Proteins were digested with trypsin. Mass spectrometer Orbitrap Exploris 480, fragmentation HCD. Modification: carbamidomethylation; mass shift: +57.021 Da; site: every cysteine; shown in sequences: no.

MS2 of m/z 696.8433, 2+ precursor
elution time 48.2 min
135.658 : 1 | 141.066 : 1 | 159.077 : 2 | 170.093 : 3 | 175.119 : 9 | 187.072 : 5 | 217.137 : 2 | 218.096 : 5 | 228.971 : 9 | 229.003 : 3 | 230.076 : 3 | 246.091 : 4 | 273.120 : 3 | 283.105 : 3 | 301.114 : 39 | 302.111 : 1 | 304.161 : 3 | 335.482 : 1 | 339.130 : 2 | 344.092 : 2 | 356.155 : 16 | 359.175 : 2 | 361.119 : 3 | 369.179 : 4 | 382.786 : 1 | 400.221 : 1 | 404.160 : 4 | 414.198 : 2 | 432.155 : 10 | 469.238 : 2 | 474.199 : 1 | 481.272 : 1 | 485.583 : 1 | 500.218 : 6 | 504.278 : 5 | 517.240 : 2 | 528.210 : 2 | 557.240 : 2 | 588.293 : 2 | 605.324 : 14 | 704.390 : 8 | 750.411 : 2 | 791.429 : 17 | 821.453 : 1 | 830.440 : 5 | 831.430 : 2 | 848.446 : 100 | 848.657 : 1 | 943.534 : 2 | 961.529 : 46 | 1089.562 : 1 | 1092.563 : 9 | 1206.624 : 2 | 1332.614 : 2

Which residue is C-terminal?
Residue: arginine (R).

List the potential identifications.
ADNMIGSVTSIER 99%

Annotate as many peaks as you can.
848.45 -> y8, 961.53 -> y9, 301.11 -> b3, 791.43 -> y7, 605.32 -> y5, 432.16 -> b4, 175.12 -> y1, 1092.56 -> y10, 704.39 -> y6, 504.28 -> y4, 218.10 -> int NM-CO, 187.07 -> b2, 830.44 -> y8-H2O, 246.09 -> int NM, 404.16 -> a4, 304.16 -> y2, 230.08 -> int DN, 273.12 -> a3, 361.12 -> int DNM, 283.11 -> b3-H2O, 831.43 -> y8-NH3, 359.18 -> int NMI, 1206.62 -> y11, 588.29 -> y5-NH3, 528.21 -> b5-NH3, 159.08 -> a2, 474.20 -> int DNMI, 481.27 -> y9^2, 400.22 -> y3-NH3

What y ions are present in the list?
y1, y2, y4, y5, y6, y7, y8, y9, y10 and y11.

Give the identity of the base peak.
m/z 848.446 corresponds to y8, i.e. the last 8 residues (GSVTSIER), charge 1+.

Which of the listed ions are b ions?
b2, b3 and b4.